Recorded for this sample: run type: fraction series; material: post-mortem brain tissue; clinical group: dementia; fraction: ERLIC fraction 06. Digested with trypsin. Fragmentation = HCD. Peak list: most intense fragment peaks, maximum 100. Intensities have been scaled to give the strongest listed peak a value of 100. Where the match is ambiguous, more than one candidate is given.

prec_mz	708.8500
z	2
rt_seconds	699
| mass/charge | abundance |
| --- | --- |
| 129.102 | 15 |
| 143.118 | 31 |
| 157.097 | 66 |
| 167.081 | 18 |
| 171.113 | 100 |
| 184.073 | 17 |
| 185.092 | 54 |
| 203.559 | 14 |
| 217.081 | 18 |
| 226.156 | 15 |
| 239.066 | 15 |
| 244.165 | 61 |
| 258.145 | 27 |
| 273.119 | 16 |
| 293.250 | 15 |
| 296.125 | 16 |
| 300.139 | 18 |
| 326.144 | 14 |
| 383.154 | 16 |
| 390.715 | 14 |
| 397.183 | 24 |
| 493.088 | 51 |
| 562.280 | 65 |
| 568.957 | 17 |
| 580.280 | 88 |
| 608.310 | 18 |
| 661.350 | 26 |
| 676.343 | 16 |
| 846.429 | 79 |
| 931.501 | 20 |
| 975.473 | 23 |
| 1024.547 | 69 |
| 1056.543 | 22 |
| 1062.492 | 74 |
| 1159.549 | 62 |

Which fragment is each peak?
y2 (244.165), y6 (562.280), y7 (661.350), y9 (846.429), y10 (975.473), y11 (1062.492), y12 (1159.549), y12 2+ (580.280), b2 (171.113), b3 (258.145), y1-H2O (129.102), y2-H2O (226.156), a2 (143.118), int VG (157.097), int SP-H2O (167.081), int SP (185.092), int SQ[Deamidated] (217.081)

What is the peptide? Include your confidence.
{"VASPSQ[Deamidated]GQVGSSSPK": "high, 99%"}

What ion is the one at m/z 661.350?
Ion y7 is the peak at m/z 661.350: the last 7 residues (VGSSSPK), charge 1+.

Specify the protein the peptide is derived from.
Plakophilin-4 (PKP4, Q99569), residues 325 to 339.